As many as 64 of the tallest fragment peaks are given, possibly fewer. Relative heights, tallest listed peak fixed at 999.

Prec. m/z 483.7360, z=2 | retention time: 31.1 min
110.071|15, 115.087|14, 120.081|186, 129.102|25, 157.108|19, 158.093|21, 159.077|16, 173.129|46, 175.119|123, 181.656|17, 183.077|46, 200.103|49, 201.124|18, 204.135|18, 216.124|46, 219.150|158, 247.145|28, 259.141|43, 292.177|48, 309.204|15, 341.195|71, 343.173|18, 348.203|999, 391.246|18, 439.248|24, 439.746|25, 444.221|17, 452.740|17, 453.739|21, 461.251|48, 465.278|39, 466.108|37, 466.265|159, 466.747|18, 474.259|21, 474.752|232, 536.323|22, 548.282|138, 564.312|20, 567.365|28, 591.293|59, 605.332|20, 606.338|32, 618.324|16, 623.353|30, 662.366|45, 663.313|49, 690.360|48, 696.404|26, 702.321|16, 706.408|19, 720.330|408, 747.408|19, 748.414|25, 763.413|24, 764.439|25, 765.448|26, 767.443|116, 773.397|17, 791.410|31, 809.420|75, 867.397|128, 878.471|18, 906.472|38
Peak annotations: 175.119: y1 +R, 548.282: y5, 663.313: y6 +D, 720.330: y7 +G, 867.397: y8 +F, 247.145: b2 +VF, 157.108: y1-18, 158.093: y1-17, 259.141: y2-17, 702.321: y7-18, 219.150: a2, 120.081: immonium F
Call: VFGDGTNTR (confidence 99%)
Elemental formula: C40H63N13O15; Theoretical neutral mass: 965.4567 Da; Error: +0.8 ppm; Intensity explained: 31%; Bond coverage: 5 of 8; Organism: Mycobacterium tuberculosis; Order taken from the database: G5-T8
Likely co-fragmented peptide: AQAELLHGK [z=2] - 200.103: b2, 204.135: y2, 341.195: y3, 567.365: y5, 696.404: y6, 763.413: b7, 767.443: y7

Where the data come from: The sample comes from Mycobacterium tuberculosis H37Rv. The digest was prepared with trypsin. Acquisition was done on Orbitrap Eclipse.